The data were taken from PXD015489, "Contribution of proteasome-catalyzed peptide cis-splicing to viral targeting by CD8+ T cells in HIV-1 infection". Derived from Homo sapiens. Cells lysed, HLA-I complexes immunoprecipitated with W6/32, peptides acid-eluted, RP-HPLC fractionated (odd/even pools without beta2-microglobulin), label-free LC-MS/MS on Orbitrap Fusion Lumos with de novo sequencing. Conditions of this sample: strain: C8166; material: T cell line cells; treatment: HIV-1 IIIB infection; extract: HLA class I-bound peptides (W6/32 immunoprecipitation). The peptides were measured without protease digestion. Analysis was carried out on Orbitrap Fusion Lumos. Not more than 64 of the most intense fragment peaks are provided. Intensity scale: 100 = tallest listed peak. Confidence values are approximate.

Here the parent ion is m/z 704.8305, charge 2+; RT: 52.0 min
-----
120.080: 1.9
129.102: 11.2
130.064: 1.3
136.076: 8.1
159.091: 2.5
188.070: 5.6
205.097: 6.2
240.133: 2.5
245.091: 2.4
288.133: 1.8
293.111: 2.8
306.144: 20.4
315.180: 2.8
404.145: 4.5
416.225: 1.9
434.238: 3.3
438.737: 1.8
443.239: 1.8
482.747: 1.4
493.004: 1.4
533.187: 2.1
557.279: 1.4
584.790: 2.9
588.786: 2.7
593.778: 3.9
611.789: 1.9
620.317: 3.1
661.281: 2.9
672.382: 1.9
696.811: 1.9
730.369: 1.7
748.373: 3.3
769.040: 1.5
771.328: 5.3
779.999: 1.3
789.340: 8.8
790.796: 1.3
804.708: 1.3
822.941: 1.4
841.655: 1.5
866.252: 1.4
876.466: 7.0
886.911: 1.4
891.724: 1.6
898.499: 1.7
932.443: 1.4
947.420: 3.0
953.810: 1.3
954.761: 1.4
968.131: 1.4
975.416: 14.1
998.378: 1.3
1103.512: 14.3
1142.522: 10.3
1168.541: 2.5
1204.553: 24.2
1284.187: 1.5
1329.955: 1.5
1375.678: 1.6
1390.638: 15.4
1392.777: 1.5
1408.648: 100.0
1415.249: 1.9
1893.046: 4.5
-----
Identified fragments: y1 205.10, y2 306.14, y3 434.24, y4 620.32, y5 748.37, y6 876.47, y6++ 438.74, y8++ 584.79, b3 404.15, b4 533.19, b5 661.28, b6 789.34, b7 975.42, b8 1103.51, b9 1204.55, y2-H2O 288.13, y3-H2O 416.23, y5-H2O 730.37, b6-H2O 771.33, b9-H2O++ 593.78, a7 947.42, parent 1408.65, int(EY) 293.11, int(WK) 315.18, int(KQW) 443.24, imm. Y 136.08, imm. W 159.09
Best candidate: [Gln->pyro-Glu]-QEYEKQWKTW, high
Precursor error: +0.4 ppm | Share of listed intensity explained: 72% | Cleavages seen: 8 of 9